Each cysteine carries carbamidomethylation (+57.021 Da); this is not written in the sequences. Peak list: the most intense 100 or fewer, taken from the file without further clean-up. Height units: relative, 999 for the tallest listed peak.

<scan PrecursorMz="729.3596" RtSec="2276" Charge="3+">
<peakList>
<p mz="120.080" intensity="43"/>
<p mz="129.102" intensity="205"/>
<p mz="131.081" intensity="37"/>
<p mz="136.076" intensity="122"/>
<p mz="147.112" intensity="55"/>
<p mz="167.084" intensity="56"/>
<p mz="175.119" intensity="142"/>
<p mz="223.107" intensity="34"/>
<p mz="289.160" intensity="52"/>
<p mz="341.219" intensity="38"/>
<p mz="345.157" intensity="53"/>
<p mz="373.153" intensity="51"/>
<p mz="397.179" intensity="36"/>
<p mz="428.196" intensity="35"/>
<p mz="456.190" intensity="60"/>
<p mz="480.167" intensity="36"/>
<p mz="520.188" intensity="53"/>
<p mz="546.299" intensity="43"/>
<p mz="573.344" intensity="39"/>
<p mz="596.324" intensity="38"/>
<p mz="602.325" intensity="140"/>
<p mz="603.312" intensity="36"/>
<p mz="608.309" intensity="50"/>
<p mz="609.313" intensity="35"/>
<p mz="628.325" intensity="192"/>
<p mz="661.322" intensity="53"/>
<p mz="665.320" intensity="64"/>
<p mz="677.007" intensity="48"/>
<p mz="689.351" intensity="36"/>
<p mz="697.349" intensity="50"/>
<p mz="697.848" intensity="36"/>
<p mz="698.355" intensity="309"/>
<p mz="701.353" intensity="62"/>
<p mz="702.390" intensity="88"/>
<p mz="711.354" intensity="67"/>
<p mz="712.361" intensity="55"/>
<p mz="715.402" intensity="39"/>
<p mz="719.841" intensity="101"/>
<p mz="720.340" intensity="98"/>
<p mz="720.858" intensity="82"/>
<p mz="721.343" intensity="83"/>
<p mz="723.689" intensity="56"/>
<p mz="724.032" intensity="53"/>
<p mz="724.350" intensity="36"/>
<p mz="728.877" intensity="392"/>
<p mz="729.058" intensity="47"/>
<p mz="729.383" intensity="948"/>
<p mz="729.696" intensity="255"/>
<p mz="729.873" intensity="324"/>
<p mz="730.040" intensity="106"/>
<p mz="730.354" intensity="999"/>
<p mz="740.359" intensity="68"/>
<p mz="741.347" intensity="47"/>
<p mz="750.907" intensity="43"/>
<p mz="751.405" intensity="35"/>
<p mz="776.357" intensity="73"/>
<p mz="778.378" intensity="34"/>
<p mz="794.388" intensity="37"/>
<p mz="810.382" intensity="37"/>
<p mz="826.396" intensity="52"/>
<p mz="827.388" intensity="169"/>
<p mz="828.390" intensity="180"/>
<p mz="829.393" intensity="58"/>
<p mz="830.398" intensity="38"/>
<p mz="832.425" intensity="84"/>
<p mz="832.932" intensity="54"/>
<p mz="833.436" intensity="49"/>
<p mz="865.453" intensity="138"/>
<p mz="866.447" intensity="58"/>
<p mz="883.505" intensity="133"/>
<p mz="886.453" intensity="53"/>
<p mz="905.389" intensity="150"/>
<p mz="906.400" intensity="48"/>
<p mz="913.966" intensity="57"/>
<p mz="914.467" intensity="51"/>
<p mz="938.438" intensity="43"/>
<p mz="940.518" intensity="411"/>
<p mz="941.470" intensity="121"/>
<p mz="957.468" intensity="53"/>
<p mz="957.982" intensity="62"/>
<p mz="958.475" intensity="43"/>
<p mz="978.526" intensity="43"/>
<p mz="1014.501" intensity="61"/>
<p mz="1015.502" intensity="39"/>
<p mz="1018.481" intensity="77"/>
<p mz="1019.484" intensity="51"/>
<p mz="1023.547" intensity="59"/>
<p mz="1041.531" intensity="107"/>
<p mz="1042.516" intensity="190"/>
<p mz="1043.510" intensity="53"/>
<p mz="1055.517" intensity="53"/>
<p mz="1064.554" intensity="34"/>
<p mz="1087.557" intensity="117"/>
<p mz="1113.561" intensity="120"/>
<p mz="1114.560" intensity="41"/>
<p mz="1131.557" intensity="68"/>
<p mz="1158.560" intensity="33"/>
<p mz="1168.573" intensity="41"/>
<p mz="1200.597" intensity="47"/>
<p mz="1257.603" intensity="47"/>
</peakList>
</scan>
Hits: {"GTNSYYKLQLLEDDKENR": "99%"}
PTMs: none
Chemical formula: C94H148N26O34
Backbone bonds with an ion: 13 of 17
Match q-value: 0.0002
Protein match: Poly [ADP-ribose] polymerase 1 (PARP1, P09874)
Protein's organism: Homo sapiens
Neutral mass: 2185.057 Da
Ions assigned:
mz,ion
175.119,y1
289.160,y2
546.299,y4
661.322,y5
776.357,y6
905.389,y7
1018.481,y8
1131.557,y9
750.907,y12 2+
832.425,y13 2+
913.966,y14 2+
957.468,y15 2+
1014.501,y16 2+
1055.517,b9
1113.561,y9-H2O
697.349,b12-NH3 2+
131.081,a2
723.689,p-NH3 3+
136.076,imm(Y)
697.848,b12-NH3 2+ 13C
751.405,y12 2+ 13C
832.932,y13 2+ 13C
833.436,y13 2+ 13C2
906.400,y7 13C
914.467,y14 2+ 13C
1019.484,y8 13C
1114.560,y9-H2O 13C
Probably co-isolated: M(ox)GPAM(ox)GPALGAGIER (2+), giving b4 373.153, b5 520.188, y6 602.325, y10 940.518, y11 1087.557

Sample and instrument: Source organism: Homo sapiens. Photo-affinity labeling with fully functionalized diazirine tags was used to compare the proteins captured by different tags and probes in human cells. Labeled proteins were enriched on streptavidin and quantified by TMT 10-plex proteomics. The proteins were cleaved with trypsin. The instrument was Orbitrap Fusion Lumos, and the fragmentation method was HCD.